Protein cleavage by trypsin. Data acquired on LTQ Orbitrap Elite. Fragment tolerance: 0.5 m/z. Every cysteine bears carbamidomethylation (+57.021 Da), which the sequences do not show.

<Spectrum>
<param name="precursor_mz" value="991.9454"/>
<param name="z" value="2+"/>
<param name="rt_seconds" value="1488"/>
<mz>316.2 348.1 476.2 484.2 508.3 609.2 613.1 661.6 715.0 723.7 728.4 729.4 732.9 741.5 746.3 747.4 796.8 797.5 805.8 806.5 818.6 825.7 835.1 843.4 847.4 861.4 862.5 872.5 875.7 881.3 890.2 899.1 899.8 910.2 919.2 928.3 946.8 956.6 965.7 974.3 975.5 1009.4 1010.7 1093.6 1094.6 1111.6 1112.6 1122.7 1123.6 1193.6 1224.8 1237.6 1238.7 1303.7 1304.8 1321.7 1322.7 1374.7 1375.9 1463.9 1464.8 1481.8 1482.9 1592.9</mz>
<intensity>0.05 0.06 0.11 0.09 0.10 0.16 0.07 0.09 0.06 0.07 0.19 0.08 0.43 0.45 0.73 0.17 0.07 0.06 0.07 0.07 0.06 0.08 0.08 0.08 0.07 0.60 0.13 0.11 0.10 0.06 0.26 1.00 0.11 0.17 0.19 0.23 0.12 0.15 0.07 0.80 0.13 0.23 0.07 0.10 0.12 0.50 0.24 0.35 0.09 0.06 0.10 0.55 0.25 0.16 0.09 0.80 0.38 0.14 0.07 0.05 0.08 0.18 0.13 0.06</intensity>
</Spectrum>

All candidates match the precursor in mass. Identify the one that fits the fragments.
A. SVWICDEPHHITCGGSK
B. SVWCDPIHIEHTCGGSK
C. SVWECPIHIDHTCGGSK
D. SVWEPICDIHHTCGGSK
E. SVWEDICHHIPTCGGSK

C, peptide SVWECPIHIDHTCGGSK. b and y ions that find a matching peak: 11 for A, 12 for B, 23 for C, 15 for D and 14 for E.

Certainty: firm, 99%
Ion assignments: y15 2+ (899.1); y9 (974.3); y12 (1321.7); y7 (746.3); y8 (861.4); b10 (1237.6); y10 (1111.6); y13 2+ or b6-H2O (741.5); y12 13C (1322.7); b9 (1122.7); b10 13C (1238.7); y10 13C (1112.6); b8 (1009.4); b16 2+ (919.2); y7-H2O (728.4); y13 (1481.8); y7 13C (747.4); y12-H2O (1303.7); y6 (609.2); y9-H2O (956.6); b11 (1374.7); y8 13C (862.5); y13 13C (1482.9); y10-NH3 or a9 (1094.6); b7 (872.5); b15 2+ (875.7); y10-H2O (1093.6); y5 (508.3); y11 (1224.8); y12-H2O 13C (1304.8); b9 13C (1123.6); b4-H2O (484.2); y12 2+ (661.6); y8-H2O (843.4); y13-NH3 (1464.8); y11 2+ (613.1); y14 2+ (805.8); b11 13C (1375.9); y14-H2O (1592.9); y4 (348.1); b13 2+ (818.6); y13-H2O (1463.9)